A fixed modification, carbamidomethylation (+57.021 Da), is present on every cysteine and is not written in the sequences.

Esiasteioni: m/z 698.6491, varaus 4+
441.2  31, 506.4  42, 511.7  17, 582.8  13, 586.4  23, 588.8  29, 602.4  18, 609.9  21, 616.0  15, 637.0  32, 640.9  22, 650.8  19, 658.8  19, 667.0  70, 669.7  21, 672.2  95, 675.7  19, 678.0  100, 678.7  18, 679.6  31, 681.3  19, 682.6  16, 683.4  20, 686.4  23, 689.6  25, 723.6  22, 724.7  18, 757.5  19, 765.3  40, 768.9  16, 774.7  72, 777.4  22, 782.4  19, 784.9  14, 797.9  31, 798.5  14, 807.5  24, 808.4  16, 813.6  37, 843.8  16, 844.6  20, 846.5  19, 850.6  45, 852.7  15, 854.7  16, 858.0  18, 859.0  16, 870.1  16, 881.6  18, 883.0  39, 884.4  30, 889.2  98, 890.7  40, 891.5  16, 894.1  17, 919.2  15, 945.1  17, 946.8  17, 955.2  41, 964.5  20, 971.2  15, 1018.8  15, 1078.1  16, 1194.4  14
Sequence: KNIDVWKKWTTLNSLQLHGLQLR (0.99)
Modifications: none
Calculated monoisotopic mass: 2790.5657 Da
Mass error: +0.6 ppm
Share of listed intensity explained: 23%
Protein: RNA cytosine C(5)-methyltransferase NSUN2 (NSUN2, Q08J23)
Location: 279-301
Taxon: Homo sapiens
Neutral mass: 2790.567 Da
Stretches of unproven order: K1-N2, I3-D4, V5-W6, T10-L12, N13-S14, Q16-L17, G19-R23
Fragment annotation: y5 = 586.4 | y6 = 723.6 | y8 = 964.5 | y14^2 = 797.9 | y15^2 = 890.7 | y16^3 = 637.0 | y17^2 = 1018.8 | y17^3 = 679.6 | y19^3 = 774.7 | y21^3 = 850.6 | b7 = 884.4 | b12^2 = 757.5 | b14^2 = 858.0

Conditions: The biological material was derived from Homo sapiens. Conditions of this sample: material: cultured cells; health: colorectal cancer; mixed cell lines: SW480 (non-metastatic) and SW620 (metastatic). For digestion, trypsin was used. Instrument: LTQ Orbitrap Velos. Fragment masses are of low resolution, good to about 0.5 m/z.